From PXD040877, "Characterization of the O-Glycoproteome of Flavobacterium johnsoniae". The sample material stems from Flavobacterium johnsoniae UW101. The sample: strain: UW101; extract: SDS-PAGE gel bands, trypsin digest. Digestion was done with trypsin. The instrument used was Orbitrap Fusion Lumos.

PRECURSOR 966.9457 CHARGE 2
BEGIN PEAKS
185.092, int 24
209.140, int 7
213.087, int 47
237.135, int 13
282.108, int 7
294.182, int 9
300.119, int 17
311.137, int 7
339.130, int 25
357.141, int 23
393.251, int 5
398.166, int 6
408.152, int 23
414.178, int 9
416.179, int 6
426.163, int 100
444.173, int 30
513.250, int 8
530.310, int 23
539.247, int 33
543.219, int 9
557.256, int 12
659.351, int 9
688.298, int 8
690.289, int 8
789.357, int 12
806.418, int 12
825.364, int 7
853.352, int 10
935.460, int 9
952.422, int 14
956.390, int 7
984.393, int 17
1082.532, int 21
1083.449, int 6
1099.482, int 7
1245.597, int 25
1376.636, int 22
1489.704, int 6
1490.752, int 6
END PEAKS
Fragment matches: [(294.182, "y(2)"), (393.251, "y(3)"), (530.310, "y(4)"), (659.351, "y(5)"), (806.418, "y(6)"), (935.460, "y(7)"), (1082.532, "y(8)"), (1245.597, "y(9)"), (1376.636, "y(10)"), (213.087, "b(2)"), (300.119, "b(3)"), (357.141, "b(4)"), (444.173, "b(5)"), (557.256, "b(6)"), (688.298, "b(7)"), (282.108, "b(3)-H2O"), (339.130, "b(4)-H2O"), (426.163, "b(5)-H2O"), (539.247, "b(6)-H2O"), (185.092, "a(2)"), (416.179, "a(5)"), (209.140, "internal HV-CO"), (237.135, "internal HV"), (311.137, "internal YF"), (414.178, "internal FEH"), (513.250, "internal FEHV"), (543.219, "internal EFEH")]
Candidate sequences:
- (+26.02)-ADSGSIMYFEFEHVFK (prob. 90%)
Theoretical neutral mass: 1931.8764 Da | Mass error: +0.2 ppm | Share of listed intensity explained: 80% | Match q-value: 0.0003 | Precursor neutral mass: 1931.877 Da